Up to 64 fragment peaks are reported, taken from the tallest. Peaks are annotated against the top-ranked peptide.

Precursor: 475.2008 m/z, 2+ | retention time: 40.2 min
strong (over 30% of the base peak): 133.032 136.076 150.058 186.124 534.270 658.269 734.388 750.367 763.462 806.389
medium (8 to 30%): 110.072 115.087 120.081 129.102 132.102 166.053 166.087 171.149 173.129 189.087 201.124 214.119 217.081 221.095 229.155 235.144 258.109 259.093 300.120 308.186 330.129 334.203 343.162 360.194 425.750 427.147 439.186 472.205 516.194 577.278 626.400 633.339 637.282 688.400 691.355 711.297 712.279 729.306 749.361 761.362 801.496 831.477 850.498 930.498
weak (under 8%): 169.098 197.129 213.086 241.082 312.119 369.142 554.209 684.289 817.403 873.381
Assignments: 150.058: y1; 221.095: y2; 214.119: b2; 343.162: b3; 472.205: b4; 658.269: b6; 729.306: b7; 711.297: b7-H2O; 712.279: b7-NH3; 186.124: a2; 258.109: internal ADA; 312.119: internal EEA-H2O; 330.129: internal EEA
Ranked matches:
* NVEEADAAM: 99%
Modifications: none | Formula: C37H60N10O17S | Monoisotopic mass: 948.3859 Da | Mass error: +1.2 ppm | Matched intensity: 28% | Bonds covered: 6 of 8 | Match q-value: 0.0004 | Measured neutral mass: 948.387 Da | Residues whose order the peaks leave open: N1-V2, A5-D6

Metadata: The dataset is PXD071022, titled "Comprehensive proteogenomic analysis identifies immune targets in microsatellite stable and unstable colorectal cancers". The specimen is from Homo sapiens. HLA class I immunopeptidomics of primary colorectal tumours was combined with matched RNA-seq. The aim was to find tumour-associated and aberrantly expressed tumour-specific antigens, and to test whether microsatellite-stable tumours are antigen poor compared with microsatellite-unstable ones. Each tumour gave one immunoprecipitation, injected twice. Sample details: material: primary tumor tissue (large intestine); clinical group: colorectal adenocarcinoma; extract: HLA class I peptides (W6/32 immunoprecipitation). Take into account that no protease digestion was applied to these peptides. Measurements were performed with Orbitrap Ascend as the instrument.